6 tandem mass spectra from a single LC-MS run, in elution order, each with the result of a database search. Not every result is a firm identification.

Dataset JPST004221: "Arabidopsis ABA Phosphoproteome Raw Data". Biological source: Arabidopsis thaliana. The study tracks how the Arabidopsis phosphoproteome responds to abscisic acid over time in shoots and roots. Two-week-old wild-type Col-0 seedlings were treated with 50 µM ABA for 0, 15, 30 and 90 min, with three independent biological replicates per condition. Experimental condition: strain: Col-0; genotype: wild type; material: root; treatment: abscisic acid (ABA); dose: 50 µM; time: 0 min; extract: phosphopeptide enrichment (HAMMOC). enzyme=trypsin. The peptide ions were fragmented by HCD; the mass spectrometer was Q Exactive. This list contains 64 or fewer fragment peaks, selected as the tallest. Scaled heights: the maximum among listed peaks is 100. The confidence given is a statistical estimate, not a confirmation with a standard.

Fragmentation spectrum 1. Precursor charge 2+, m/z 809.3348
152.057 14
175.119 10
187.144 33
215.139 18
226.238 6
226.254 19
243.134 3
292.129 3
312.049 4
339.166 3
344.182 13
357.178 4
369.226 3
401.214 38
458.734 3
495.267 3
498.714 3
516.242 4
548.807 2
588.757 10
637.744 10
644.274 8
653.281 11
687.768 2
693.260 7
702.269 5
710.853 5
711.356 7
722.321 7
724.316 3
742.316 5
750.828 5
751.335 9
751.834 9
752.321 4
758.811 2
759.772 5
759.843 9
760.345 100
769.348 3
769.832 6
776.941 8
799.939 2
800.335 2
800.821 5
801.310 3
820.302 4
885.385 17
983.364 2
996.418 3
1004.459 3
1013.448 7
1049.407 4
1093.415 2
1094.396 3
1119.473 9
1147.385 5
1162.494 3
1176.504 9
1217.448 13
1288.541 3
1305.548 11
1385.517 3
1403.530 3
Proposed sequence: TIEYQYS(+79.97)HDPER
ID confidence: confident
Assignments: y(1) at 175.119; a(2) at 187.144; b(2) at 215.139; int IE at 243.134; int YQ at 292.129; b(3) at 344.182; y(3) at 401.214; y(4) at 516.242; y(9)-H3PO4++ at 588.757; y(9)++ at 637.744; y(10)-H3PO4++ at 653.281; y(10)-H2O++ at 693.260; y(10)++ at 702.269; y(6)-H3PO4 at 722.321; y(11)++ at 758.811; precursor-H3PO4++ at 760.345; precursor-H2O++ at 800.335; precursor-NH3++ at 800.821; y(6) at 820.302; y(7)-H3PO4 at 885.385; y(7) at 983.364; y(8)-H3PO4 at 1013.448; y(8)-H2O at 1093.415; y(8)-NH3 at 1094.396; b(9)-H3PO4 at 1119.473; y(9)-H3PO4 at 1176.504; b(9) at 1217.448; y(10)-H3PO4 at 1305.548; y(10)-H2O at 1385.517; y(10) at 1403.530

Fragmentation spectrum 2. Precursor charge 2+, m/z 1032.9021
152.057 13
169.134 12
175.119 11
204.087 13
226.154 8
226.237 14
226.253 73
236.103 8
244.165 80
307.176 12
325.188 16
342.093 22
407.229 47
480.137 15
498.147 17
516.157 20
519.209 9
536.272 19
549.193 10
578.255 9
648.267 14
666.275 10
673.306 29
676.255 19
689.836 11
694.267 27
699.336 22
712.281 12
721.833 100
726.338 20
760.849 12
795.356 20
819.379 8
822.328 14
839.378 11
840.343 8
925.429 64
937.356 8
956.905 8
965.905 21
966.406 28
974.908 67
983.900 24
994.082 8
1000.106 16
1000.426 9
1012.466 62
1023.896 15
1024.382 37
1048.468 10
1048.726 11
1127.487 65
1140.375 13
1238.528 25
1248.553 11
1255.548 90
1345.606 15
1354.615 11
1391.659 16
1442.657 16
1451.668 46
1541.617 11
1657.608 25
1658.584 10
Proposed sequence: EDDSS(+79.97)PVQDSPEYEYPK
ID confidence: probable
Alternatives: EDDS(+79.97)SPVQDSPEYEYPK [unlikely]
The site of the modification is ambiguous.
Assignments, assuming the first: y(2)-H2O at 226.154; y(2) at 244.165; int PVQ at 325.188; b(3)-H2O at 342.093; y(3) at 407.229; b(5)-H3PO4 at 516.157; int PEYE at 519.209; y(4) at 536.272; y(5) at 699.336; b(7)-H3PO4 at 712.281; y(12)++ at 726.338; y(13)-H3PO4++ at 760.849; b(8)-H3PO4 at 840.343; y(7) at 925.429; y(8) at 1012.466; precursor-H2O++ at 1023.896; precursor-NH3++ at 1024.382; y(9) at 1127.487; b(10) at 1140.375; y(10)-NH3 at 1238.528; y(10) at 1255.548; y(11) at 1354.615; y(12) at 1451.668; b(14) at 1658.584

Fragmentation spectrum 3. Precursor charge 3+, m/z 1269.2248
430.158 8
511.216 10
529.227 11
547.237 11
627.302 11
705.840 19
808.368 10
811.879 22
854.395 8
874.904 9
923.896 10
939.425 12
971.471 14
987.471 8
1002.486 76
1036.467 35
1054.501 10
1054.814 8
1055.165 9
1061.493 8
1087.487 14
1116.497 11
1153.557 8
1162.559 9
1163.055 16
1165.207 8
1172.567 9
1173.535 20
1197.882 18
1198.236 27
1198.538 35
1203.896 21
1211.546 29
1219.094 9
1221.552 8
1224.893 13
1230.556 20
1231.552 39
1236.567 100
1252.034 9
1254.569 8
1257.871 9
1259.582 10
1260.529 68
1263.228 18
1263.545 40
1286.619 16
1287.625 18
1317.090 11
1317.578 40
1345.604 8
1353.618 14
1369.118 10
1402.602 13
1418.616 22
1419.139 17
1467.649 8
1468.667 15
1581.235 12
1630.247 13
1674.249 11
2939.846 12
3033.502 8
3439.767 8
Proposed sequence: VDSSASPEVVSDLPPSS(+79.97)PKGS(+79.97)PDRHDPSTSSPSPSR
ID confidence: likely
Alternatives: VDSSASPEVVSDLPPS(+79.97)SPKGS(+79.97)PDRHDPSTSSPSPSR [unlikely]
The site of the modification is ambiguous.
Assignments, assuming the first: b(6)-H2O at 529.227; b(6) at 547.237; int PEVVSD at 627.302; y(13)++ at 705.840; y(15)++ at 811.879; b(9)-H2O at 854.395; y(17)-H3PO4++ at 874.904; y(17)++ at 923.896; b(10) at 971.471; y(19)-H3PO4++ at 987.471; y(10) at 1002.486; y(19)++ at 1036.467; b(12) at 1173.535; y(23)-H3PO4++ at 1211.546; precursor-H3PO4+++ at 1236.567; y(23)-NH3++ at 1252.034; y(12) at 1254.569; y(23)++ at 1260.529; precursor-H2O+++ at 1263.228; precursor-NH3+++ at 1263.545; b(13) at 1286.619; b(13) M+1 at 1287.625; y(24)++ at 1317.090; b(26)-H3PO4++ at 1353.618; y(26)-H3PO4++ at 1369.118; b(26)++ at 1402.602; y(27)++ at 1467.649; y(30)-H3PO4++ at 1581.235; y(30)++ at 1630.247

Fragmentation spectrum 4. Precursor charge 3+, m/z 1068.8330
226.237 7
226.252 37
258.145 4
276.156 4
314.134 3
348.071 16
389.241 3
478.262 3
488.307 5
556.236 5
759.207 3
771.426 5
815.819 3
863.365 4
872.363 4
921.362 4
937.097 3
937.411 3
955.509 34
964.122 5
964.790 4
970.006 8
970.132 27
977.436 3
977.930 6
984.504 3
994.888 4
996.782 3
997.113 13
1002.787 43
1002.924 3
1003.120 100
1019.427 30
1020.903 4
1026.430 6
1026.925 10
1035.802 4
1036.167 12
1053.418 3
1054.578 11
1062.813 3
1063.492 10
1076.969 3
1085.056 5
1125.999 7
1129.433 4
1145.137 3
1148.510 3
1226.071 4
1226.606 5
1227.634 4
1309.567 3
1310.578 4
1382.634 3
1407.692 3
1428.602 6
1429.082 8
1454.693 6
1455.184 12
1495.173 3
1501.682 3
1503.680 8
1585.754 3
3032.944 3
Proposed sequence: VVPTNQDS(+79.97)DTEPKKETEGDVPSPADVIEK
ID confidence: likely
Alternatives: VVPT(+79.97)NQDSDTEPKKETEGDVPSPADVIEK [unlikely]
The site of the modification is ambiguous.
Assignments, assuming the first: y(2)-H2O at 258.145; y(2) at 276.156; y(3) at 389.241; y(9)++ at 478.262; y(4) at 488.307; int PTNQD at 556.236; y(7) at 771.426; b(8) at 921.362; y(9) at 955.509; y(18)++ at 970.006; y(27)+++ at 1002.787; y(27)+++ M+1 at 1003.120; precursor-H3PO4+++ at 1036.167; y(10) at 1054.578; precursor-H2O+++ at 1062.813; y(20)++ at 1085.056; y(22)++ at 1226.071; y(27)-H3PO4++ at 1454.693; y(27)-H3PO4++ M+1 at 1455.184; y(27)-NH3++ at 1495.173; y(27)++ at 1503.680; y(15) at 1585.754

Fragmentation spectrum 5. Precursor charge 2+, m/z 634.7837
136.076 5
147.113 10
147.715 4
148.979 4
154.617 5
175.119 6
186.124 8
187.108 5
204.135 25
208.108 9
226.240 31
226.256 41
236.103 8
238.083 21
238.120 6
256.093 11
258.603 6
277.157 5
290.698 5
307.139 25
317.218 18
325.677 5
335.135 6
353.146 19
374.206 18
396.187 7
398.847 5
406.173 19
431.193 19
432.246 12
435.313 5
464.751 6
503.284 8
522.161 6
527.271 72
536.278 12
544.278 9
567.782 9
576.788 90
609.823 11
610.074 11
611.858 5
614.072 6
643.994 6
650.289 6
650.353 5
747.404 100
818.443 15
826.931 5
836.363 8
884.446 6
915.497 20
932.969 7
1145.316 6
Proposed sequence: (+42.01)-GSS(+79.97)PAPFADIGK
ID confidence: probable
Alternatives: (+42.01)-GS(+79.97)SPAPFADIGK [unlikely]
The site of the modification is ambiguous.
Assignments, assuming the first: y(1) at 147.113; y(2)-H2O at 186.124; y(2)-NH3 at 187.108; y(2) at 204.135; b(3)-H3PO4 at 256.093; y(3) at 317.218; y(6)++ at 325.677; b(4)-H3PO4 at 353.146; y(7)++ at 374.206; int PFAD at 431.193; y(4) at 432.246; y(5) at 503.284; b(5) at 522.161; y(11)-H3PO4++ at 536.278; int PFADI at 544.278; y(6) at 650.353; y(7) at 747.404; y(8) at 818.443; y(9) at 915.497

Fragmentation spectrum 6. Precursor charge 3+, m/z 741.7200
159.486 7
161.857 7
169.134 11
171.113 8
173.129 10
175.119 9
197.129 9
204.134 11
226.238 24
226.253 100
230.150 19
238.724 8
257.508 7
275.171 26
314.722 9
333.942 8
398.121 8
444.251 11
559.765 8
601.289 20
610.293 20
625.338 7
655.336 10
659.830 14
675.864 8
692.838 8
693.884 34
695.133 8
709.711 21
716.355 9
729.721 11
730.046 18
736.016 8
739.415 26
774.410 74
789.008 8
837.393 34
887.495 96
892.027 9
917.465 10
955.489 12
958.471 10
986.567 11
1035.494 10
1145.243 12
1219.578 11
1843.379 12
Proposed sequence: TKS(+79.97)PFPVPTTTVISNQAVAGK
ID confidence: probable
Assignments: int PV-CO at 169.134; int AV at 171.113; int PV at 197.129; y(2) at 204.134; b(2) at 230.150; y(3) at 275.171; y(9)++ at 444.251; b(10)-H2O++ at 559.765; b(11)-H2O++ at 610.293; b(12)-H2O++ at 659.830; y(14)++ at 693.884; b(7)-H3PO4 at 739.415; y(8) at 774.410; b(7) at 837.393; y(9) at 887.495; y(10) at 986.567; b(9) at 1035.494; b(11)-H2O at 1219.578